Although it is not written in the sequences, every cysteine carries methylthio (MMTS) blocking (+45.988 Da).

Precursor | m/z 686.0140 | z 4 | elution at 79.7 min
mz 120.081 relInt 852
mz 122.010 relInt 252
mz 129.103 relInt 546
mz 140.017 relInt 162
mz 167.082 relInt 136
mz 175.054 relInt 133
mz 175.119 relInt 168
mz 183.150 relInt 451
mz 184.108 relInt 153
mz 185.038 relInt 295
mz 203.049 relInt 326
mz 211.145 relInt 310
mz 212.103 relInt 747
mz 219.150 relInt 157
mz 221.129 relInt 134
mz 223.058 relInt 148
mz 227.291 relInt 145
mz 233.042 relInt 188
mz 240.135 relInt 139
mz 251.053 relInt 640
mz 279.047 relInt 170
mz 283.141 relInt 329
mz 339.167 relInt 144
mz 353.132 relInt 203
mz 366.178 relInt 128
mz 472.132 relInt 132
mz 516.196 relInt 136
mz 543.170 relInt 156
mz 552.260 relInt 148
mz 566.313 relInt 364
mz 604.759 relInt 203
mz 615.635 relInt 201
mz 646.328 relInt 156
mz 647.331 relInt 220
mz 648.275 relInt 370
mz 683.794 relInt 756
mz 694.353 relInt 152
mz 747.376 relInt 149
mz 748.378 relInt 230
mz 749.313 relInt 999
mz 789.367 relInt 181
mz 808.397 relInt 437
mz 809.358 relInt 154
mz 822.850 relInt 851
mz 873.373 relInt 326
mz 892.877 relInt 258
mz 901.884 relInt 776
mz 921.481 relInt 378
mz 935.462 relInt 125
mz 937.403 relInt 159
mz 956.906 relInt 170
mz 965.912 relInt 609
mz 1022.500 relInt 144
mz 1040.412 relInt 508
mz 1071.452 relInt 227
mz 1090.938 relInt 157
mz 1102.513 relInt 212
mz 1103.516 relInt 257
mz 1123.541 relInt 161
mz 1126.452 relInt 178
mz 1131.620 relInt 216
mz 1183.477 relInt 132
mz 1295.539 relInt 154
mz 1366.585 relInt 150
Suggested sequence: ECPNATCGAGTFMASHFDRHYCGK (0.99)
Calculated mass: 2740.0242 Da | Bond coverage: 18 of 23 | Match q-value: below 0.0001 | Measured neutral mass: 2740.027 Da | Order taken from the database: E1-C2, F17-D18, R19-H20, C22-K24
Matched peaks:
- 120.081: immonium F
- 129.103: y1-18
- 184.108: int PN-28
- 212.103: int PN
- 251.053: a2
- 279.047: b2
- 283.141: int PNA
- 353.132: y3
- 472.132: b4-18
- 516.196: y4
- 543.170: b5-18
- 604.759: y9(2+)
- 648.275: y10(2+)
- 683.794: y11(2+)
- 749.313: y12(2+)
- 809.358: y6
- 822.850: y13(2+)
- 873.373: y14(2+)
- 892.877: y15-18(2+)
- 901.884: y15(2+)
- 937.403: y16(2+)
- 956.906: y17-18(2+)
- 965.912: y17(2+)
- 1040.412: y18(2+)
- 1071.452: y8
- 1090.938: y19(2+)
- 1126.452: y20(2+)
- 1183.477: y21(2+)
- 1295.539: y10
- 1366.585: y11

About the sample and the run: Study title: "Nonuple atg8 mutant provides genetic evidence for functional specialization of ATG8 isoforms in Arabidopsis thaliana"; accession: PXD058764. The analysed material came from Arabidopsis thaliana. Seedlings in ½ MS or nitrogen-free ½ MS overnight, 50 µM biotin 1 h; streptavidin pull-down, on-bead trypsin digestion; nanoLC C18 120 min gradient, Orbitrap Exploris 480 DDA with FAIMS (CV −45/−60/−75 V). The sample: strain: Col-0; material: seedlings, 7-day-old; extract: streptavidin pull-down of biotinylated proteins, on-bead trypsin digest. Cleaved with trypsin. Acquisition: HCD on Orbitrap Exploris 480.